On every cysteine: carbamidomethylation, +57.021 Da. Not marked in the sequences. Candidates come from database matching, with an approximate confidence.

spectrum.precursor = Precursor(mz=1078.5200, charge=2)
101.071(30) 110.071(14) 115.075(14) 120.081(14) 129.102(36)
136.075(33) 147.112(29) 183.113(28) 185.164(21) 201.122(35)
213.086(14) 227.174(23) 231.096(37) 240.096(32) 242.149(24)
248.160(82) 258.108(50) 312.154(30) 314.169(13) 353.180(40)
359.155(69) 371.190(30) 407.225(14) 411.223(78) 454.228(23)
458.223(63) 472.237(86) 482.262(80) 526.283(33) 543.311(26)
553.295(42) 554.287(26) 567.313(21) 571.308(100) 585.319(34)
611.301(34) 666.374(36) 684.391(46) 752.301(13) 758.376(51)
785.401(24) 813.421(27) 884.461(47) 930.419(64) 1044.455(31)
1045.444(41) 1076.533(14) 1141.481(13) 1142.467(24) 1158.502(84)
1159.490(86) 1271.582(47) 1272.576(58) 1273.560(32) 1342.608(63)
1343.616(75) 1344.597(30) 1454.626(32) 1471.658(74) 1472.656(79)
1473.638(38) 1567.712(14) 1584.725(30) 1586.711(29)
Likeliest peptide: VTEQLIEAINN[Deamidated]GDFEAYTK
ID confidence: 95%
PTMs: deamidation on N11 | Molecular formula: C95H146N22O35 | Calculated monoisotopic mass: 2155.0321 Da | Intensity explained: 72% | Backbone bonds with an ion: 15 of 18 | Observed mass: 2155.025 Da | Residues whose order the peaks leave open: V1-T2, E3-Q4, G12-D13
Assignments: 147.112 -> y1 +K, 248.160 -> y2 +T, 411.223 -> y3 +Y, 482.262 -> y4 +A, 611.301 -> y5 +E, 758.376 -> y6 +F, 930.419 -> y8 +GD, 1045.444 -> y9 +N[Deamidated], 1159.490 -> y10 +N, 1272.576 -> y11 +I, 1343.616 -> y12 +A, 1472.656 -> y13 +E, 201.122 -> b2 +VT, 458.223 -> b4 +EQ, 571.308 -> b5 +L, 684.391 -> b6 +I, 884.461 -> b8 +EA, 129.102 -> y1-H2O, 1141.481 -> y10-H2O, 1142.467 -> y10-NH3, 1454.626 -> y13-H2O, 1567.712 -> y14-H2O, 183.113 -> b2-H2O, 312.154 -> b3-H2O, 553.295 -> b5-H2O, 554.287 -> b5-NH3, 666.374 -> b6-H2O, 543.311 -> a5, 213.086 -> internal TE-H2O, 227.174 -> internal LI, 231.096 -> internal TE, 240.096 -> internal EQ-H2O, 242.149 -> internal QL, 258.108 -> internal EQ, 314.169 -> internal IEA, 353.180 -> internal EQL-H2O, 359.155 -> internal TEQ, 371.190 -> internal EQL, 472.237 -> internal TEQL, 101.071 -> immonium Q, 120.081 -> immonium F, 136.075 -> immonium Y

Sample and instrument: Taxonomy: Homo sapiens. Sample details: extract: multidrug inhibitor bead kinase enrichment; method: 2 m monolithic silica-C18 column, Q Exactive. Proteins were cut into peptides with trypsin. Fragmentation was carried out by HCD.